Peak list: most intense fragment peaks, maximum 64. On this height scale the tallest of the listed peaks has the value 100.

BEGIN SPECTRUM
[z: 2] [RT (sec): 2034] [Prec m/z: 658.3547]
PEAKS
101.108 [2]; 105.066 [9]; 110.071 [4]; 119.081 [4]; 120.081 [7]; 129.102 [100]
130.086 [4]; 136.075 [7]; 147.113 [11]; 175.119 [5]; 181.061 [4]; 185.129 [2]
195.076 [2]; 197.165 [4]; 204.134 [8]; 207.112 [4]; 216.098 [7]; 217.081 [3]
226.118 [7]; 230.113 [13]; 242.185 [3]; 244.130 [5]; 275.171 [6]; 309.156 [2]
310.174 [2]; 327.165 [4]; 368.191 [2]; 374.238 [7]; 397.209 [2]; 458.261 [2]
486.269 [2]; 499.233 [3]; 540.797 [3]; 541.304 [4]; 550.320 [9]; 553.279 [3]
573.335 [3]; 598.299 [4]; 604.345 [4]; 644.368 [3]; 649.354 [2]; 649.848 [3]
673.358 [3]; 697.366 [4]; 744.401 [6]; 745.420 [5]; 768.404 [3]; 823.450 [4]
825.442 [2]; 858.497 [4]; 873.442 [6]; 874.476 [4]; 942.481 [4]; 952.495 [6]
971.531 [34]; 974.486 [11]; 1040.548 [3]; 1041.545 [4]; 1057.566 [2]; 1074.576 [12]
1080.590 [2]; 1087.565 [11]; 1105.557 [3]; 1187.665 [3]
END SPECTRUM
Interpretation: TDKPGNVMVVAGK
Chance of being right: 99%
PTMs: none
Monoisotopic mass: 1314.6966 Da
Cleavages seen: 8 of 12
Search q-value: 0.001
Neutral mass: 1314.695 Da
Assigned peaks:
y1 147.113
y2 204.134
y3 275.171
y4 374.238
y6 604.345
y9 874.476
y10 971.531
y10^2 486.269
y11^2 550.320
b2 217.081
b9 942.481
b10 1041.545
y1-18 129.102
y1-17 130.086
b3-18 327.165
precursor-18^2 649.354
precursor-17^2 649.848
int. PGNV 368.191
int. PGNVM 499.233
int. PGNVMV 598.299
Imm-K 101.108

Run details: Sample origin: Maribacter sp. MAR_2009_72. Experimental condition: strain: MAR_2009_72 (DSM 29384); material: cells; medium: HaHa_100V with 0.3 g/L casamino acids; treatment: galactose; dose: 2 g/L; time: harvest at OD600 0.25. Digestion of the proteins employed trypsin. Precursors were fragmented using HCD; instrument: Q Exactive HF.